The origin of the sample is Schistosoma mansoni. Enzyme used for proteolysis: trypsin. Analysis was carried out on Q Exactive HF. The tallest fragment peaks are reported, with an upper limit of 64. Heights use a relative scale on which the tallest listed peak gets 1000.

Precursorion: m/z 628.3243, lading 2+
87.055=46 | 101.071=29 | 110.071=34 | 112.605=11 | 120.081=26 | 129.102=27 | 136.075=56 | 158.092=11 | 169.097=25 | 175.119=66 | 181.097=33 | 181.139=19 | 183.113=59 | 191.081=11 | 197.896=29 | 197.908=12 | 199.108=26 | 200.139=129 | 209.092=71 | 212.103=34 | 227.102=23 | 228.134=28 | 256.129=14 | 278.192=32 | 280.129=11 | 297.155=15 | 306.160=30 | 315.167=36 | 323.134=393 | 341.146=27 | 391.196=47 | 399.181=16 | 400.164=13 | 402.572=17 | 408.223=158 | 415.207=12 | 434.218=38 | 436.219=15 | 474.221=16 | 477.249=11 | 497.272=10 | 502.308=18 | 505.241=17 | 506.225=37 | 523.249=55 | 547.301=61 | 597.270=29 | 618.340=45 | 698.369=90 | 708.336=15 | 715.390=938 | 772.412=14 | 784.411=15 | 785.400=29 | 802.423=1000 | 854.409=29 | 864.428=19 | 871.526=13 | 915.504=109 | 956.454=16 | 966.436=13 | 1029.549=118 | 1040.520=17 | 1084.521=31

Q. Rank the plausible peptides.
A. EPNISPAIQMR (confidence 99%)

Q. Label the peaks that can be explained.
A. {"N immonium": 87.055, "Q immonium": 101.071, "y1-NH3": 158.092, "int(PA)": 169.097, "y1": 175.119, "a2": 199.108, "int(NI-CO)": 200.139, "b2-H2O": 209.092, "int(PN)": 212.103, "b2": 227.102, "int(NI)": 228.134, "int(SPA)": 256.129, "int(NIS-H2O)": 297.155, "y2": 306.160, "int(NIS)": 315.167, "b3-H2O": 323.134, "b3": 341.146, "y3": 434.218, "b4-H2O": 436.219, "b5-H2O": 523.249, "y4": 547.301, "y5": 618.340, "y6-NH3": 698.369, "y6": 715.390, "y7-H2O": 784.411, "y7-NH3": 785.400, "y7": 802.423, "y8": 915.504, "y9": 1029.549}

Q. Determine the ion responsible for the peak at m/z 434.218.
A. Ion y3 is the peak at m/z 434.218: the last 3 residues (QMR), charge 1+.

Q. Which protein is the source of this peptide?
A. Basement membrane-specific heparan sulfate proteoglycan core protein (A0A5K4F322), residues 3863 to 3873 (other genes whose proteins hold it: 1).

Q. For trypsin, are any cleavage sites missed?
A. Missed cleavages: none.

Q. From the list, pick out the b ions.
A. b2 and b3.